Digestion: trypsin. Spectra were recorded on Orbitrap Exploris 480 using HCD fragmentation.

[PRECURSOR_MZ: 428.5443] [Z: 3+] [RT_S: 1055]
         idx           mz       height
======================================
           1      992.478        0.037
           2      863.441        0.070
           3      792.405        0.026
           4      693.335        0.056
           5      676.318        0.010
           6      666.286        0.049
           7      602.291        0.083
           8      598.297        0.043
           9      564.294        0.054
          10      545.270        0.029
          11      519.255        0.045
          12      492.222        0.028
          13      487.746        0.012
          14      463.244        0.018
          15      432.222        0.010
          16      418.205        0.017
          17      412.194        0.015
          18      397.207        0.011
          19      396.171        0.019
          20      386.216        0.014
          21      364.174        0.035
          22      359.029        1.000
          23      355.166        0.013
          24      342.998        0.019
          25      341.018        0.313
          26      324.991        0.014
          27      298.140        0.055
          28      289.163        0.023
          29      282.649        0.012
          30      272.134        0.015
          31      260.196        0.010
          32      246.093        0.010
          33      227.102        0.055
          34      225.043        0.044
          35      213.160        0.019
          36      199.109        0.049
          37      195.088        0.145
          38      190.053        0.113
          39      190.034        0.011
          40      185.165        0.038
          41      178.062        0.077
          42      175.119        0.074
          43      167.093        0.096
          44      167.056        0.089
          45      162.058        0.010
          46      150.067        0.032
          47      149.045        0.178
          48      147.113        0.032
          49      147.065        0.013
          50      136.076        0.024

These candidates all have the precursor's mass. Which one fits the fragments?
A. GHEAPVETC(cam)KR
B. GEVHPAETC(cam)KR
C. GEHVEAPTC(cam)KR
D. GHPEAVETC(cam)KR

D, namely GHPEAVETC(cam)KR. Matches (b and y ions) = 9 for A, 5 for B, 4 for C and 12 for D.

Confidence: 0.99
Annotation:
  175.119 y1
  463.244 y3
  564.294 y4
  282.649 y4++
  693.335 y5
  792.405 y6
  863.441 y7
  432.222 y7++
  992.478 y8
  545.270 y9++
  195.088 b2
  492.222 b5
  676.318 y5-NH3
  487.746 y8-H2O++
  167.093 a2
  298.140 int PEA
  397.207 int PEAV